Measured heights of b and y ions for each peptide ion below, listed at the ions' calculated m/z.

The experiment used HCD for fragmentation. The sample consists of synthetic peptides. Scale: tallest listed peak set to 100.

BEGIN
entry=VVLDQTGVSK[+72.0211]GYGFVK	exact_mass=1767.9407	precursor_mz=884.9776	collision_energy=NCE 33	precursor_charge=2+
m/z,intensidade,atribuição
147.113,31,y1
199.144,100,b2
246.181,20,y2
312.228,9,b3
393.250,11,y3
427.255,14,b4
450.271,40,y4
557.301,5,y10^2+
613.334,16,y5
670.356,62,y6
870.472,25,y7
957.504,84,y8
1056.572,18,y9
1113.594,78,y10
1214.642,52,y11
1342.700,13,y12
1457.727,29,y13
1570.811,15,y14
END

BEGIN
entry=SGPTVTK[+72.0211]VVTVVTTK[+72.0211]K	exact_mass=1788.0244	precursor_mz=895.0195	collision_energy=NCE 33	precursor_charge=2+
m/z,intensidade,atribuição
147.113,11,y1
242.114,9,b3
343.161,19,b4
347.229,29,y2
442.230,12,b5
448.277,29,y3
543.277,10,b6
549.324,55,y4
648.393,45,y5
743.393,11,b7
747.461,21,y6
842.462,8,b8
848.509,45,y7
941.530,4,b9
947.577,74,y8
1046.646,66,y9
1246.762,36,y10
1347.809,100,y11
1446.878,18,y12
1547.925,5,y13
END

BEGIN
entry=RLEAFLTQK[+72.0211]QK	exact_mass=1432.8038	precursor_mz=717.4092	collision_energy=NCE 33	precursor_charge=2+
m/z,intensidade,atribuição
147.113,76,y1
275.171,30,y2
399.235,17,b3
470.272,16,b4
475.287,47,y3
580.327,18,b9^2+
603.346,8,y4
617.341,26,b5
704.394,27,y5
730.425,52,b6
817.478,9,y6
831.472,38,b7
959.531,100,b8
964.546,12,y7
1035.583,13,y8
1159.647,82,b9
1287.706,31,b10
END

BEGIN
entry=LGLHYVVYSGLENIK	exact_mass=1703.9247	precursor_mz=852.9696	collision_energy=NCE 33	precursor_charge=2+
m/z,intensidade,atribuição
147.113,94,y1
260.197,43,y2
374.240,47,y3
421.256,83,b4
503.282,32,y4
584.319,100,b5
673.388,36,y6
683.388,72,b6
711.375,20,y12^2+
760.420,39,y7
782.456,53,b7
923.483,67,y8
945.519,22,b8
1022.552,85,y9
1089.573,24,b10
1121.620,95,y10
1202.657,19,b11
1284.683,97,y11
1331.699,16,b12
1445.742,14,b13
END

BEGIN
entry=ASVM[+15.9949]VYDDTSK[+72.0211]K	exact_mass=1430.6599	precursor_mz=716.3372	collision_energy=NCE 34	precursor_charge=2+
m/z,intensidade,atribuição
147.113,8,y1
159.076,6,b2
258.145,17,b3
347.229,16,y2
405.180,25,b4
434.261,15,y3
464.717,1,y7^2+
504.249,4,b5
535.309,18,y4
587.768,6,y9^2+
637.303,2,y10^2+
650.336,20,y5
667.312,1,b6
765.362,34,y6
897.366,1,b8
928.426,100,y7
1027.494,67,y8
1174.530,26,y9
1273.598,2,y10
1360.630,1,y11
END

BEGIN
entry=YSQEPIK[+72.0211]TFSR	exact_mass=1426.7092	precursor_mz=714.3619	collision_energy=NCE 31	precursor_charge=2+
m/z,intensidade,atribuição
175.119,15,y1
251.103,7,b2
262.151,6,y2
379.161,5,b3
409.219,4,y3
412.237,5,y6^2+
460.764,17,y7^2+
508.204,7,b4
510.267,18,y4
589.314,2,y9^2+
605.257,1,b5
710.383,13,y5
718.341,1,b6
823.467,7,y6
918.457,2,b7
920.520,100,y7
1049.563,27,y8
1166.573,1,b9
1177.621,5,y9
1264.653,4,y10
END